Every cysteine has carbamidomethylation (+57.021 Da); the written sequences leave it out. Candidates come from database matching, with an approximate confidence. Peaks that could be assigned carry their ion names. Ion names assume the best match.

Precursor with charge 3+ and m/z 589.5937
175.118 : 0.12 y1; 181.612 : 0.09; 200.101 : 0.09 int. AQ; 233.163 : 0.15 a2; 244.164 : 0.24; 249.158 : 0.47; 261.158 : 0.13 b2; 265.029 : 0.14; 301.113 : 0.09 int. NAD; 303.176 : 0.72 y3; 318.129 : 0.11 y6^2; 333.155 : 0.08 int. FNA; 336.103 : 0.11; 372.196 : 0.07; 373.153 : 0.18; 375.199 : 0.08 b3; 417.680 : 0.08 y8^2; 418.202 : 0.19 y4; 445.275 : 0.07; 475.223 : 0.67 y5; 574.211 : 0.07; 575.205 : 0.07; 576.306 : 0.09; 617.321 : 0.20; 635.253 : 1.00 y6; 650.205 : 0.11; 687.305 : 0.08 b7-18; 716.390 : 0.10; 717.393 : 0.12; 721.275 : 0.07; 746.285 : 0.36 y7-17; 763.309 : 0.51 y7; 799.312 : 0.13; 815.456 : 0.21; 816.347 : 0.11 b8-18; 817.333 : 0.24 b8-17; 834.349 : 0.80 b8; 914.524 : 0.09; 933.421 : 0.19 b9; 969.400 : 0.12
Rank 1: IFNADGSEVAQCGN[Deamidated]GAR, 0.99
Mods: deamidation on N14
Chemical formula: C71H111N23O28S
Mass error: -5.5 ppm
Matched intensity: 68%
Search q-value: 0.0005
Order not shown by the fragments: I1-F2, A4-E8, G15-A16

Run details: Proteins were digested with trypsin. These are HCD spectra acquired on Orbitrap Fusion Lumos.